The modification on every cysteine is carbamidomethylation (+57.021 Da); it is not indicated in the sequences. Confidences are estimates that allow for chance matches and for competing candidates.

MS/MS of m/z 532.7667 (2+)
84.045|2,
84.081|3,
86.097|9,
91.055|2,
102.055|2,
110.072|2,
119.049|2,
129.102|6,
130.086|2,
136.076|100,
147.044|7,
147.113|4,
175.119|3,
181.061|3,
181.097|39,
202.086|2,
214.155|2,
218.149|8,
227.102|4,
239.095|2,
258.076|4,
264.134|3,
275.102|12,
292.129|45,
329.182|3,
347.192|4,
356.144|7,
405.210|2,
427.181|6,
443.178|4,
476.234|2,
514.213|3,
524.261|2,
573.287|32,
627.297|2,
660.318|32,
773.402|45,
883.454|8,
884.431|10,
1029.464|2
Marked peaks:
  147.113 y1 +K
  218.149 y2 +A
  347.192 y3 +E
  476.234 y4 +E
  573.287 y5 +P
  660.318 y6 +S
  773.402 y7 +I
  292.129 b2 +YQ
  405.210 b3 +I
  129.102 y1-H2O
  130.086 y1-NH3
  329.182 y3-H2O
  883.454 y8-H2O
  884.431 y8-NH3
  275.102 b2-NH3
  264.134 a2
  227.102 int PE
  356.144 int PEE
  427.181 int PEEA
  443.178 int SPEE
  84.045 imm E-H2O
  84.081 imm K-NH3
  86.097 imm L/I
  102.055 imm E
  136.076 imm Y
Shortlist: {"YQISPEEAK": 0.99}
Mods: none; Calculated monoisotopic mass: 1063.5186 Da; Mass error: +0.2 ppm; Share of listed intensity explained: 82%; From protein: 12S seed storage protein CRB (CRB, P15456); Protein's organism: Arabidopsis thaliana; Measured neutral mass: 1063.519 Da; Specificity: one end was not made by the enzyme; Order taken from the database: Y1-Q2

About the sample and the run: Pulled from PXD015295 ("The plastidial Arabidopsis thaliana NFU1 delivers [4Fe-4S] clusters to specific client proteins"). The origin of the sample is Arabidopsis thaliana. Experimental condition: material: seedlings; time: 14 days; extract: anti-GFP co-immunoprecipitate. The protease used was trypsin. Spectra were acquired on Q Exactive. The peak lists were processed by MaxQuant, which moves fragments of known charge to their 1+ m/z.